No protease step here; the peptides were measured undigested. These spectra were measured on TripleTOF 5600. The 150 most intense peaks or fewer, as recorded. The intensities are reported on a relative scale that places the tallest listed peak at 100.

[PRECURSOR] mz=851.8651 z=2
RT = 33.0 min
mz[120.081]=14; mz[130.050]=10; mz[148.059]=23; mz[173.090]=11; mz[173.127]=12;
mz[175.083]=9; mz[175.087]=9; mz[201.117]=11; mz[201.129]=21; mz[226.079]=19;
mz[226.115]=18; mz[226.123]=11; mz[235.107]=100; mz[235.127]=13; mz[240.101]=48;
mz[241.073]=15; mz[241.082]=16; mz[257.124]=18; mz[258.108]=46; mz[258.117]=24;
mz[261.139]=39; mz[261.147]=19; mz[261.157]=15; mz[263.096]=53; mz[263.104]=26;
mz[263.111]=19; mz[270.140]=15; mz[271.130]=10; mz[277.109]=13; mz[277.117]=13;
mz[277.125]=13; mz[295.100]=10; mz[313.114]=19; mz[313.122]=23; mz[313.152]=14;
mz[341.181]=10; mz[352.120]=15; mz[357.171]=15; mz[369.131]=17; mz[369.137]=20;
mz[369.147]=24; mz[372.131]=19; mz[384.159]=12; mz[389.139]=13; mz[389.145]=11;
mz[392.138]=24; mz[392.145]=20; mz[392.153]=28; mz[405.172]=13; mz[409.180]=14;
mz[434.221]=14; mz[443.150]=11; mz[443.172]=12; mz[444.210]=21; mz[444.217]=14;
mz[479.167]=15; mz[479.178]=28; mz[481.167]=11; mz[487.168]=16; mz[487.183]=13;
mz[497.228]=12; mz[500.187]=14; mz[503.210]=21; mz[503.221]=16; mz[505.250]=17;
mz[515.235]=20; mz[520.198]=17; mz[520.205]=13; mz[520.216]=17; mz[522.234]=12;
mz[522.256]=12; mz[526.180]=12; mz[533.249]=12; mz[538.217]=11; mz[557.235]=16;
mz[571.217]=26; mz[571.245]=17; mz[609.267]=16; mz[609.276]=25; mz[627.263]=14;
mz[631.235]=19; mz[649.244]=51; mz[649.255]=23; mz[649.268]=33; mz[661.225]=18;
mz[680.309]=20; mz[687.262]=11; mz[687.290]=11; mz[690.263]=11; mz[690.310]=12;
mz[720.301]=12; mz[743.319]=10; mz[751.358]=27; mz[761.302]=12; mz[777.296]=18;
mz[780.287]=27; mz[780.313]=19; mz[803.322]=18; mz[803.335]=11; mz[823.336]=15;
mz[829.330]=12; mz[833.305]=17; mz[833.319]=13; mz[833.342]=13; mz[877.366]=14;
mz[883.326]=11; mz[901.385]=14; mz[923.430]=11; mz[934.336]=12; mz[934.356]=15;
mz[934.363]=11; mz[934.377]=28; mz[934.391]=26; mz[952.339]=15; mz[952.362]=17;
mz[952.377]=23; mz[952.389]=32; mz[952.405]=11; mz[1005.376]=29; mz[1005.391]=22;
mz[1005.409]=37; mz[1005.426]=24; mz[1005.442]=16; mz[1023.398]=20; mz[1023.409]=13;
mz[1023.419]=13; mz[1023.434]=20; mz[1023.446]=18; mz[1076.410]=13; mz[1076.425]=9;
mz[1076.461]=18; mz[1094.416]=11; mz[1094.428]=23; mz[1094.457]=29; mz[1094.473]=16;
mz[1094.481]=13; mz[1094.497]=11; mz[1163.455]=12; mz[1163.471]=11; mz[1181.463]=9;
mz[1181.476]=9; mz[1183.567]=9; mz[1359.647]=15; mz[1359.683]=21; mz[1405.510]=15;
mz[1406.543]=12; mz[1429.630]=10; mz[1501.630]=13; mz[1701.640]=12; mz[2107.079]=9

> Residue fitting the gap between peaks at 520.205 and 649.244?
It works out to 129.039, which fits glutamate (E) (residue mass 129.043).

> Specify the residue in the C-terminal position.
Glutamate, symbol E.

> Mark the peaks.
148.06 y1; 261.15 y2; 522.23 y5; 609.28 y6; 680.31 y7; 751.36 y8; 923.43 y10; 263.10 b2; 392.15 b3; 520.21 b4; 649.24 b5; 780.29 b6; 952.38 b8; 1023.41 b9; 1094.46 b10; 1181.48 b11; 130.05 y1-H2O; 631.24 b5-H2O; 833.31 b7-H2O; 934.36 b8-H2O; 1005.39 b9-H2O; 1076.43 b10-H2O; 1163.47 b11-H2O; 235.11 a2; 389.15 int. QEM; 405.17 int. FEQ; 120.08 immonium F

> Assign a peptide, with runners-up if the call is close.
DFEQEMATAASSSSLE (confidence 0.99)